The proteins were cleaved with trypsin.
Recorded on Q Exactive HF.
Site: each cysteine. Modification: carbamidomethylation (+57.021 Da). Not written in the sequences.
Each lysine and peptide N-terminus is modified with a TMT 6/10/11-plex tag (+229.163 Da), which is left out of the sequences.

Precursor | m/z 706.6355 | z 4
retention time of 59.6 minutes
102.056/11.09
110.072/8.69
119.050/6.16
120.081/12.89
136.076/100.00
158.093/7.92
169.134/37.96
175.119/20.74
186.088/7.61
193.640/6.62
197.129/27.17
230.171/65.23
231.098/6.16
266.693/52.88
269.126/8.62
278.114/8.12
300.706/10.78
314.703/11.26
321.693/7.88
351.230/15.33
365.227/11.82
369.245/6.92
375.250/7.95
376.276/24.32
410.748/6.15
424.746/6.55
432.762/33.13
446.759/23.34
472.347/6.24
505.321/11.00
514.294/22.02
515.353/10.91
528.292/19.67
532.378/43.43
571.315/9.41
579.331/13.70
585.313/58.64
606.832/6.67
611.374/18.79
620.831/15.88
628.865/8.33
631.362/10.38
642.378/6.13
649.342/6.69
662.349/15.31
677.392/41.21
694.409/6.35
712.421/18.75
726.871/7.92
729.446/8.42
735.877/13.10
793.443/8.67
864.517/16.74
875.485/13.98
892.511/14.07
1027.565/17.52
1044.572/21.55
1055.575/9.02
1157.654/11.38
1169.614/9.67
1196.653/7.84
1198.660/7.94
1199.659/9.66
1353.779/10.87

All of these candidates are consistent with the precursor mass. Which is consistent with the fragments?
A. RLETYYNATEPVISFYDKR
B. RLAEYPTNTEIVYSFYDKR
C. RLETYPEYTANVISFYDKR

Chosen: A (RLETYYNATEPVISFYDKR). Matched ions (b and y): 21 for A, 5 for B and 13 for C.

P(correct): 0.99
Explained peaks: 102.056 immonium E; 120.081 immonium F; 136.076 immonium Y; 158.093 y1-NH3+; 169.134 PV-CO internal; 175.119 y1+; 186.088 NA internal; 193.640 b1++; 197.129 PV internal; 230.171 intact tag; 231.098 ET internal; 266.693 y2++; 278.114 YN internal; 314.703 b3++; 365.227 b4++; 446.759 b5++; 515.353 y2-NH3+; 528.292 b6++; 532.378 y2+; 579.331 y7++; 585.313 b7++; 611.374 b3-NH3+; 620.831 b8++; 628.865 y8++; 662.349 b9-H2O++; 677.392 y9++; 712.421 b4-NH3+; 726.871 b10-H2O++; 729.446 b4+; 735.877 b10++; 793.443 y4-NH3+; 864.517 a5+; 875.485 b5-NH3+; 892.511 b5+; 1044.572 y6+; 1055.575 b6+; 1157.654 y7+; 1169.614 b7+; 1353.779 y9+